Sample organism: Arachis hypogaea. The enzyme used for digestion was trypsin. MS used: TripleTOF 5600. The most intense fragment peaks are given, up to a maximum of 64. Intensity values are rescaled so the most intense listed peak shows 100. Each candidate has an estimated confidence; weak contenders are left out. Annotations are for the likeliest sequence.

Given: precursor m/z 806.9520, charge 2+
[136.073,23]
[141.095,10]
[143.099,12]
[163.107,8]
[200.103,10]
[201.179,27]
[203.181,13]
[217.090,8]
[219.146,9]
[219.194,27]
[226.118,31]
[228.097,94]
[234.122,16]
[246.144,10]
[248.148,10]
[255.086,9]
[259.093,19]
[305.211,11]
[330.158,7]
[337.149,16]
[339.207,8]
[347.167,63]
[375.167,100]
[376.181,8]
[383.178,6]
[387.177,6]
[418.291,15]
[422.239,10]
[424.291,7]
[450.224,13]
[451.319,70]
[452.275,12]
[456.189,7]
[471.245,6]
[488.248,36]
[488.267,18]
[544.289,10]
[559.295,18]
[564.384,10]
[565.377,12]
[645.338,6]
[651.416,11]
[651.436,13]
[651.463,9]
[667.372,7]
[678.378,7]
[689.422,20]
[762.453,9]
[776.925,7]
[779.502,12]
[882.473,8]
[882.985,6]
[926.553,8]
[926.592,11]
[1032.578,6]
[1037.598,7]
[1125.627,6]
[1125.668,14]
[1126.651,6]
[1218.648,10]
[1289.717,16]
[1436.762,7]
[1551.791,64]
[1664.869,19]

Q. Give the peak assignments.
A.
y1	451.319
y3	651.436
y4	779.502
y5	926.553
y7	1125.668
b2	228.097
b3	375.167
b4	488.248
b5	559.295
y4-NH3	762.453
y6-NH3	1037.598
a2	200.103
a3	347.167
intact tag	305.211

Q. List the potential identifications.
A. [+42.0106]-ANFLAQFQSIK[+304.2054] - 99%

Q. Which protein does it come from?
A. Trafficking protein particle complex II-specific subunit 130 homolog (Ahy_B08g092787, A0A444Y4L4), residues 2 to 12; it is shared, with other genes numbering 1.